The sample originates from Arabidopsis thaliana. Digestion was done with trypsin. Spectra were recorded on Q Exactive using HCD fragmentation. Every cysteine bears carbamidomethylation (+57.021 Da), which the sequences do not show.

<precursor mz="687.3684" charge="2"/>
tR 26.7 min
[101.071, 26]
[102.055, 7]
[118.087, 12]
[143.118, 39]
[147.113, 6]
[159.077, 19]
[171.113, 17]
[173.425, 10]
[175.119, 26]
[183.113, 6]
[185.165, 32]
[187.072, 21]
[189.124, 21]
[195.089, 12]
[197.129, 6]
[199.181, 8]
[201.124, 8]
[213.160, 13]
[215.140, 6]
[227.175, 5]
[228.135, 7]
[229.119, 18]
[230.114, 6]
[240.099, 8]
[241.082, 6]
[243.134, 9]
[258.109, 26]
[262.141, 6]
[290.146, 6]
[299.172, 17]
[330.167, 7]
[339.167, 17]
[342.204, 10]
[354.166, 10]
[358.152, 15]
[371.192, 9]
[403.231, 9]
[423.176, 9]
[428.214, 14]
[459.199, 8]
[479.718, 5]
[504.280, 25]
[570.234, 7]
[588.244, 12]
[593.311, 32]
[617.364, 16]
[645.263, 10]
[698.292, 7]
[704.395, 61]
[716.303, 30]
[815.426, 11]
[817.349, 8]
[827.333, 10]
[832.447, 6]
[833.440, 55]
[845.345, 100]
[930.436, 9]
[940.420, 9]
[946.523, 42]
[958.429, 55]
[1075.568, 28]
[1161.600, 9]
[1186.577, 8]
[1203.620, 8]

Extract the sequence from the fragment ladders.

The precursor is at m/z 687.3684, its charge is 2+, and its neutral mass is 1372.722 Da.

y series, read from the C-terminus, beginning at water plus a proton (19.018):
y1 175.119: +156.101 = R
y2 290.146: +115.027 = D
y3 403.231: +113.085 = L/I
y4 504.280: +101.049 = T
y5 617.364: +113.084 = L/I
y6 704.395: +87.031 = S
y7 833.440: +129.045 = E
y8 946.523: +113.083 = L/I
y9 1075.568: +129.045 = E
y10 1203.620: +128.052 = Q
Whole peptide (MH+) minus the last y ion: 170.11 = possibly A + V, or G + L/I (order not shown)

b series (read from the N-terminus; start 1.007, a proton):
b2 171.113: +170.106 = possibly A + V, or G + L/I (order not shown)
b3 299.172: +128.059 = Q
b4 428.214: +129.042 = E

Putting the steps together: [170.106]QELESLTLDR. This is not a full sequence. Any L could be I.

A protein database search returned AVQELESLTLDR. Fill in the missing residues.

Gap 170.106 -> AV (170.106)
The whole peptide comes to 1372.720 Da, against 1372.722 measured.

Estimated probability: 99%
Ions assigned: y1 (175.119) | y2 (290.146) | y3 (403.231) | y4 (504.280) | y5 (617.364) | y6 (704.395) | y7 (833.440) | y8 (946.523) | y9 (1075.568) | y10 (1203.620) | b2 (171.113) | b3 (299.172) | b4 (428.214) | y7-H2O (815.426) | y10-H2O++ (593.311) | a2 (143.118) | internal LES (330.167) | internal QEL (371.192) | immonium Q (101.071) | immonium E (102.055)